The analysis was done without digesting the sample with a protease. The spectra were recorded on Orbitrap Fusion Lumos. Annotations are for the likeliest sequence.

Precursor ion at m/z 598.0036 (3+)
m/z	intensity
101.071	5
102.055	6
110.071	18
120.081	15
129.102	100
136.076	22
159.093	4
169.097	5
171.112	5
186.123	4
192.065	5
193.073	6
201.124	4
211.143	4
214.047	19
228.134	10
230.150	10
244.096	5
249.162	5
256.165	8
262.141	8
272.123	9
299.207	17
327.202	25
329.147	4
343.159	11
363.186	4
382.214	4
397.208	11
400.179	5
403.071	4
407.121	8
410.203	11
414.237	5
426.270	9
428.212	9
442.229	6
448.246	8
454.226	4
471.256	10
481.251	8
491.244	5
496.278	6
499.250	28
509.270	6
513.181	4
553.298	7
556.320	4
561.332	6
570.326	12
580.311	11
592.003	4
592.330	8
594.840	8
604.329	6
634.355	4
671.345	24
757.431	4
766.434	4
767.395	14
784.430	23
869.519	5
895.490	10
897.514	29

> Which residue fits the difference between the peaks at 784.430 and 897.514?
The gap comes to 113.084. The residue that fits is leucine or isoleucine (L/I), residue mass 113.084.

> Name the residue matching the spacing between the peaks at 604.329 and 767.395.
Gap: 163.066 | Match: tyrosine (Y) | Residue mass: 163.063

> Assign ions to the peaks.
101.071 imm. Q
136.076 imm. Y
262.141 y2
363.186 y3
448.246 y7++
491.244 y4
496.278 y8-NH3++
556.320 b5
561.332 y9++
592.003 precursor-H2O+++
592.330 precursor-NH3+++
594.840 b10++
604.329 y5
671.345 b6
767.395 y6
784.430 b7
869.519 a8
895.490 y7
897.514 b8

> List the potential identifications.
SNRVVDLIKYIQTKD - almost certain